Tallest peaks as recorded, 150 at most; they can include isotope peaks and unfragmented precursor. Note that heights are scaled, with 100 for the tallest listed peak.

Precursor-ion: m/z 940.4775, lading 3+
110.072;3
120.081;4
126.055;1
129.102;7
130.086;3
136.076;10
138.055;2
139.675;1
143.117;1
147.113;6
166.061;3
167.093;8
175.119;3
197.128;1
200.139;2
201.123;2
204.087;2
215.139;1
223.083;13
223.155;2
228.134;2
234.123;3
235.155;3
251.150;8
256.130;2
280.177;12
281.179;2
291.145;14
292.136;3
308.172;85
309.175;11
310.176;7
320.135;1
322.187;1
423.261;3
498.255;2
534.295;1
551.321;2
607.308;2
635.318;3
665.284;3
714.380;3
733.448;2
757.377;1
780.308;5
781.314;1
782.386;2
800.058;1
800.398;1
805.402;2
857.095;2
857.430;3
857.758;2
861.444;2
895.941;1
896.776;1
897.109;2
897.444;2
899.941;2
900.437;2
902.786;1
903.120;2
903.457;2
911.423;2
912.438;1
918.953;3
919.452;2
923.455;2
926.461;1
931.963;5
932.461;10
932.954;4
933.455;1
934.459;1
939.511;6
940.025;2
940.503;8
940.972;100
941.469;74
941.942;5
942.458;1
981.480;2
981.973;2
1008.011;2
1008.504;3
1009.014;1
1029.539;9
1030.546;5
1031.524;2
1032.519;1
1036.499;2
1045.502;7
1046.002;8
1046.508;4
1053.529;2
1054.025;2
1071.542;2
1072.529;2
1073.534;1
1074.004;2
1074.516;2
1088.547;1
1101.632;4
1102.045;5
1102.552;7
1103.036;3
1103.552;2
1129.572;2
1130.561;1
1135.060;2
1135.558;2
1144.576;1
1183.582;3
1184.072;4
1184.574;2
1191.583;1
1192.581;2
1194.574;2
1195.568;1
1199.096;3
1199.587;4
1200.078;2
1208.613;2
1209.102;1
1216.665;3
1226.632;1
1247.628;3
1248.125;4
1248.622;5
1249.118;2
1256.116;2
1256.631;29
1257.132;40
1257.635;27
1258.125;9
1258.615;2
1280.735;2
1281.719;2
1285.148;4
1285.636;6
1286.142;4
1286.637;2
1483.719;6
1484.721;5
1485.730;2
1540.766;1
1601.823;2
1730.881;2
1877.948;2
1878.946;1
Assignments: 308.172 b2 | 1257.132 y21++ isotope | 1256.631 y21++ | 1257.635 y21++ 2nd isotope | 280.177 a2 | 309.175 b2 isotope | 136.076 imm. Y | 1258.125 y21++ 3rd isotope | 1029.539 y8 | 129.102 y1-H2O | 147.113 y1 | 1248.622 y21-H2O++ 2nd isotope | 1030.546 y8 isotope | 120.081 imm. F | 1248.125 y21-H2O++ isotope | 635.318 int PSALEH | 423.261 y3 | 1247.628 y21-H2O++ | 110.072 imm. H | 857.430 y14-NH3++ | 130.086 y1-NH3 | 1008.504 y16++ isotope | 1199.096 b20++ | 714.380 y5 | 903.457 y22+++ 2nd isotope | 1008.011 y16++ | 1135.060 b19++ | 1053.529 b18++ | 256.130 int PSA | 551.321 y4 | 1135.558 b19++ isotope | 1249.118 y21-H2O++ 3rd isotope | 1054.025 b18++ isotope | 903.120 y22+++ isotope | 1071.542 b9-H2O | 1730.881 y14 | 1877.948 y15 | 1072.529 y17++ | 1601.823 y13 | 498.255 int PSALE | 281.179 a2 isotope | 201.123 int SL | 861.444 y6 | 1144.576 y9 | 934.459 parent-H2O+++ | 534.295 y4-NH3 | 895.941 b15++ | 902.786 y22+++ | 1878.946 y15 isotope | 1009.014 y16++ 2nd isotope
ID: LH(cam)PSALEHFETSLRDPAFYQLYK
How sure: tentative
Close rivals: (cam)-LHPSALEHFETSLRDPAFYQLYK - speculative

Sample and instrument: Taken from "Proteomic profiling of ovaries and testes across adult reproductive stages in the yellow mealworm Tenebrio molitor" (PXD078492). This sample is of Tenebrio molitor origin. Proteolysis was carried out with trypsin. Precursors were fragmented using HCD; instrument: Q Exactive HF.